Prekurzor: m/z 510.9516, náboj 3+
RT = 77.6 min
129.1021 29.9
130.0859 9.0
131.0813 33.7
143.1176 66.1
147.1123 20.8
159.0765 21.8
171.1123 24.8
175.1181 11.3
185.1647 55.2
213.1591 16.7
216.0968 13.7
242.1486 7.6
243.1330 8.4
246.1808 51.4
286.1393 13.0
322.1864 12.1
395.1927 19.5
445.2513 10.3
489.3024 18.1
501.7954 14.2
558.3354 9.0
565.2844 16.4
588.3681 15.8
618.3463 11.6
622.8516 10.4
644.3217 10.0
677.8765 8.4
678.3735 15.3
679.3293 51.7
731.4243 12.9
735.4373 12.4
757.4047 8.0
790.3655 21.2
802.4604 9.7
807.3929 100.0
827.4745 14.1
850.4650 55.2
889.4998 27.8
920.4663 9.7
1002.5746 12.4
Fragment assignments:
147.11,y1
246.18,y2
618.35,y5
731.42,y6
802.46,y7
889.50,y8
445.25,y8++
1002.57,y9
501.80,y9++
558.34,y10++
622.85,y11++
159.08,b2
129.10,y1-H2O
130.09,y1-NH3
677.88,y12-H2O++
678.37,y12-NH3++
131.08,a2
Likeliest peptide: ASQELLSAIKEDVK
Confidence: confident, 99%
Modified residues: none; Theoretical neutral mass: 1529.8301 Da; Error: +1.9 ppm; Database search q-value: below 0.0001; Protein: Isoleucine--tRNA ligase (ileS, A0ABM5LW45); Location: 837-850; Measured neutral mass: 1529.833 Da; Stretches of unproven order: A1-S2, K10-D12
Likely interfering peptide: AVDFVGTIAK, charge 2, m/z 510.79; its peaks: b2 171.11, b3 286.14, y5 489.30, y6 588.37, y7 735.44, y8 850.47

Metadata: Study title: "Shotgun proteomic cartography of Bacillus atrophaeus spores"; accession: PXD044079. Species: Bacillus atrophaeus ATCC 9372. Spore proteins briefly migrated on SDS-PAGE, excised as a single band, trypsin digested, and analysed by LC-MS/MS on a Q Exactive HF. Sample details: strain: ATCC 9372; material: spores; extract: SDS-PAGE single band, trypsin digest. The protease here was trypsin. The peptides were measured on Q Exactive HF.